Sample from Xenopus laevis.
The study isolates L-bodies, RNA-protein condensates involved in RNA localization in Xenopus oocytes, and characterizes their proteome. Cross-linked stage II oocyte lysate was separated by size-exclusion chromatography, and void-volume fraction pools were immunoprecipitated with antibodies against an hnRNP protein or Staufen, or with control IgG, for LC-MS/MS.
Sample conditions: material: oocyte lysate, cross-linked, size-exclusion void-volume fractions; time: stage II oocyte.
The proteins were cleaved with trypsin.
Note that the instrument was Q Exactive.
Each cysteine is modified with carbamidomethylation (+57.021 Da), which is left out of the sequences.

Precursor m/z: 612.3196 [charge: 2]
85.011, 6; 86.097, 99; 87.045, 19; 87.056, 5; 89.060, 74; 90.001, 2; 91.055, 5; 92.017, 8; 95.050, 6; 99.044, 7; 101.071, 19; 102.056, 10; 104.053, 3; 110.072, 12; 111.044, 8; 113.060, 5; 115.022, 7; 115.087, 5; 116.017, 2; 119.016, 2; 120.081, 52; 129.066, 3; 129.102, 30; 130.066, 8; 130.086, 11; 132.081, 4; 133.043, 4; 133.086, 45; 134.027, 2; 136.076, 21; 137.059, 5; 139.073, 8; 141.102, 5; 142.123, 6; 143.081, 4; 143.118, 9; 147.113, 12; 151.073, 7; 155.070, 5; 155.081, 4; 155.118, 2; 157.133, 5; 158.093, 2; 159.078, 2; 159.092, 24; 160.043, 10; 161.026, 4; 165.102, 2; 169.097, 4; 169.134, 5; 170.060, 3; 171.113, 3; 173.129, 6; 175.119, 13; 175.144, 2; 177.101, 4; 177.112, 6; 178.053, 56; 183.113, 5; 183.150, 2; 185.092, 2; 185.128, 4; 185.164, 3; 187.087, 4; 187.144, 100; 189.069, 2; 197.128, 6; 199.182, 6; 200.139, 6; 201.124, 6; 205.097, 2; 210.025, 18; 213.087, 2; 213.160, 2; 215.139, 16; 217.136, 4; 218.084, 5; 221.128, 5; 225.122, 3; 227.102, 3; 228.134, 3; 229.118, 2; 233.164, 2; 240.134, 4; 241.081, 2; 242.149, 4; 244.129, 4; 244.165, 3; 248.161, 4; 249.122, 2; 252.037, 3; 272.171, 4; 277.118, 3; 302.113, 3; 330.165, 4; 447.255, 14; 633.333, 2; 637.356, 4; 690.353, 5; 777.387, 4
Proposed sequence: TIDWAFELTK
Chance of being right: 0.95
Alternatives: -
PTMs: none | Share of listed intensity explained: 38% | Cleavages seen: 5 of 9 | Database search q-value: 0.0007 | Precursor neutral mass: 1222.625 Da | Residues whose order the peaks leave open: T1-I2, W4-A5, F6-L8
Interpreted peaks: a2 (187.144) | L/I immonium (86.097) | F immonium (120.081) | y1-H2O (129.102) | W immonium (159.092) | b2 (215.139) | y1 (147.113) | y1-NH3 (130.086) | E immonium (102.056) | b2-H2O (197.128) | y2 (248.161) | b3 (330.165) | y5 (637.356)